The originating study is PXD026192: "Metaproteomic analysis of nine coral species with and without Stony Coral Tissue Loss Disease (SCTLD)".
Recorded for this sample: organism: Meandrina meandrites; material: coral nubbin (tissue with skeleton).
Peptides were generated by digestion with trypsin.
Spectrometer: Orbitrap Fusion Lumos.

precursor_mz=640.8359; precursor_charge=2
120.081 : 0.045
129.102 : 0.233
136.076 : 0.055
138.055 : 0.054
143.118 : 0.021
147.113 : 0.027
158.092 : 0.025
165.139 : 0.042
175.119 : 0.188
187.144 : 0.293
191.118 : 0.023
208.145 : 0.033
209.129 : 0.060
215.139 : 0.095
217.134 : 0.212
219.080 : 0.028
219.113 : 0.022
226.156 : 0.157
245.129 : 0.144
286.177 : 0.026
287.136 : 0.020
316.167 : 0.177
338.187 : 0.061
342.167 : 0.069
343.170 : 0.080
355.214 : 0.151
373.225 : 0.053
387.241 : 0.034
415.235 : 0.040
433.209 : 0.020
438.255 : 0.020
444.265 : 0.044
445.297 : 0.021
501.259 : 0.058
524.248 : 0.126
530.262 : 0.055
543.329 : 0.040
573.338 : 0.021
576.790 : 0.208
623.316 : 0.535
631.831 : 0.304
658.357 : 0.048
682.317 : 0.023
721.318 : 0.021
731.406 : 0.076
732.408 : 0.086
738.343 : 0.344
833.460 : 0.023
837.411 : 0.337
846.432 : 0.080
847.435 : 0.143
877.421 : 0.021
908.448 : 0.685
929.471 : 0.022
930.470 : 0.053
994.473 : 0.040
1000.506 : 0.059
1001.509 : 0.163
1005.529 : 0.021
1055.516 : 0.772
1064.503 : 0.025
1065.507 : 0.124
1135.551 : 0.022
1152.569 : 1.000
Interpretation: KPFAVDVGYER (very strong, 99%)
Calculated monoisotopic mass: 1279.6561 Da
Mass error: +0.9 ppm
Share of listed intensity explained: 74%
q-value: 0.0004
Measured neutral mass: 1279.657 Da
Order not fixed by the main ion series: G8-E10
Annotation:
| m/z | ion |
|---|---|
| 1152.569 | y10 |
| 1055.516 | y9 |
| 908.448 | y8 |
| 623.316 | y5 |
| 738.343 | y6 |
| 837.411 | y7 |
| 631.831 | parent-H2O²⁺ |
| 217.134 | internal PF-CO |
| 576.790 | y10²⁺ |
| 175.119 | y1 |
| 316.167 | internal PFA |
| 226.156 | b2 |
| 355.214 | b3-H2O |
| 245.129 | internal PF |
| 524.248 | y4 |
| 209.129 | b2-NH3 |
| 530.262 | internal PFAVD |
| 136.076 | imm(Y) |
| 373.225 | b3 |
| 658.357 | b6 |
| 120.081 | imm(F) |
| 444.265 | b4 |
| 415.235 | internal PFAV |
| 543.329 | b5 |
| 208.145 | b2-H2O |
| 158.092 | y1-NH3 |
| 191.118 | internal FA-CO |
| 219.113 | internal FA |
| 1135.551 | y10-NH3 |
| 721.318 | y6-NH3 |
| 287.136 | y2-NH3 |
| 433.209 | internal FAVD |